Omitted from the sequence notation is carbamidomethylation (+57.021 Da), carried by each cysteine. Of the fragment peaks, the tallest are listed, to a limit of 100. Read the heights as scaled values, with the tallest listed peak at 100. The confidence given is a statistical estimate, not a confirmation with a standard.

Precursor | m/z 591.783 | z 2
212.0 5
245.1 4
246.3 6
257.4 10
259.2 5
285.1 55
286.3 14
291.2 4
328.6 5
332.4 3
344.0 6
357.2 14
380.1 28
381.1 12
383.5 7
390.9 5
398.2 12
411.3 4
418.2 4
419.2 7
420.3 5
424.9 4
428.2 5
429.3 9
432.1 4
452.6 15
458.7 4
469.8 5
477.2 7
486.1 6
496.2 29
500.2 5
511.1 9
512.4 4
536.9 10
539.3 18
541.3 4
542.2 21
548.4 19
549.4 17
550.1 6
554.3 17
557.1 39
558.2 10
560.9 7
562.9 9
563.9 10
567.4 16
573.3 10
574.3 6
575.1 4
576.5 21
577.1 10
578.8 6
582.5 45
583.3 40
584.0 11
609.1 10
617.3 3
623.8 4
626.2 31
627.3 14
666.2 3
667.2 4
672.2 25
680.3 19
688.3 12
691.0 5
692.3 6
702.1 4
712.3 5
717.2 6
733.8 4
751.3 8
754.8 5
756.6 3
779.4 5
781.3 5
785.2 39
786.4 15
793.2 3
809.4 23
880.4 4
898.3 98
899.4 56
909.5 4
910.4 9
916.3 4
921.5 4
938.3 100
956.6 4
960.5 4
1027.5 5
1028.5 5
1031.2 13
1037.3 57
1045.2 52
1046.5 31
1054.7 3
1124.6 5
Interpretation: HFILDECDK[Label:13C(6)] (99%)
PTMs: a heavy SILAC label on K9
Formula: C45[13C]6H77N13O17S
Calculated mass: 1181.5482 Da
Explained intensity: 37%
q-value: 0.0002
Species: Mus musculus
Observed mass: 1181.551 Da
Annotation:
428.2: y3
557.1: y4
672.2: y5
785.2: y6
898.3: y7
1045.2: y8
285.1: b2
398.2: b3
511.1: b4
626.2: b5
380.1: b3-H2O
582.5: precursor-H2O++
558.2: y4 M+1
627.3: b5 M+1
899.4: y7 M+1

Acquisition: Organism: Mus musculus. Recorded for this sample: strain: TtT/GF; material: cultured cells; silac mix: vehicle (light) and TGFβ (heavy); fraction: fraction 5. Proteins were cut into peptides with trypsin. Acquisition was done on LTQ Orbitrap. Low-resolution MS/MS; allow 0.5 m/z on fragment masses.